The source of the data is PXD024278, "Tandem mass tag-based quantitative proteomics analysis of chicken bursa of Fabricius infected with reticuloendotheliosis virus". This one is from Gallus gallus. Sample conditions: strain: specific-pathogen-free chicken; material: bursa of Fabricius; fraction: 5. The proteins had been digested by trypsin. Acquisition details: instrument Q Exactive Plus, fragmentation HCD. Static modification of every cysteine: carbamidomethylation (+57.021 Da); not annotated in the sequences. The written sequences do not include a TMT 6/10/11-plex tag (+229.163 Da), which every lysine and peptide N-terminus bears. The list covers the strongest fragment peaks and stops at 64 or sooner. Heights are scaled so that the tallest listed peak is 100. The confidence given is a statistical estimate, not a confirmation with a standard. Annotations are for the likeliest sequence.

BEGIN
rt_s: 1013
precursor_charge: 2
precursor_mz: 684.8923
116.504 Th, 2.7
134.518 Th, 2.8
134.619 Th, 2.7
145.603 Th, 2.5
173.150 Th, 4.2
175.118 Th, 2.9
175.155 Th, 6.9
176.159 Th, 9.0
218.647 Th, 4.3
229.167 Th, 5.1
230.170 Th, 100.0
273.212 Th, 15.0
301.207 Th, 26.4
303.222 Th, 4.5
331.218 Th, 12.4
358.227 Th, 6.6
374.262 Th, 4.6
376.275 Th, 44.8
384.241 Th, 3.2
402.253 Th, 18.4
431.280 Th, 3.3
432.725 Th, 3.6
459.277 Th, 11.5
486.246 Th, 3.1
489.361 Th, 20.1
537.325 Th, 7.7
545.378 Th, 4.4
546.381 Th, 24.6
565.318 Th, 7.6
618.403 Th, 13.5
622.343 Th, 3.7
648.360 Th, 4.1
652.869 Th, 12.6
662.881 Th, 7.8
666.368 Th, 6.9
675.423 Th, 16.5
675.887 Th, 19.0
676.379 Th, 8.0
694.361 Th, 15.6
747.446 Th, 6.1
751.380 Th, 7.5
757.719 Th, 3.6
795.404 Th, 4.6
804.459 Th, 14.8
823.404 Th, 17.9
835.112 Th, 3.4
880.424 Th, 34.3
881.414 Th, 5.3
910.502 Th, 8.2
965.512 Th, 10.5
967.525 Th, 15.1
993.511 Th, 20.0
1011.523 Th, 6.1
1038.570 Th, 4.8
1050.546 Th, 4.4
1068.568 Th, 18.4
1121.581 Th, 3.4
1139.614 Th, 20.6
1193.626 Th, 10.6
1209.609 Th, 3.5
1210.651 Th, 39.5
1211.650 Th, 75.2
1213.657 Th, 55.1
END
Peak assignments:
* 230.170 = intact tag
* 273.212 = a1
* 301.207 = b1
* 374.262 = a2
* 376.275 = y1
* 384.241 = b2-H2O
* 402.253 = b2
* 489.361 = y2
* 537.325 = a3
* 546.381 = y3
* 565.318 = b3
* 666.368 = a4
* 675.423 = y4
* 675.887 = prec-H2O^2+
* 676.379 = prec-NH3^2+
* 694.361 = b4
* 795.404 = a5
* 804.459 = y5
* 823.404 = b5
* 880.424 = b6
* 965.512 = a7
* 967.525 = y6
* 993.511 = b7
* 1068.568 = y7
Interpretation: ATYEEGLK
Match confidence: 99%
PTMs: only the fixed ones
Chemical formula: C56[13C]8H103N11[15N]2O19
Calculated mass: 1367.7702 Da
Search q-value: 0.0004
Protein match: Stress-induced-phosphoprotein 1 (STIP1, A0A8V0X7X7)
Precursor neutral mass: 1367.770 Da
Order not shown by the fragments: none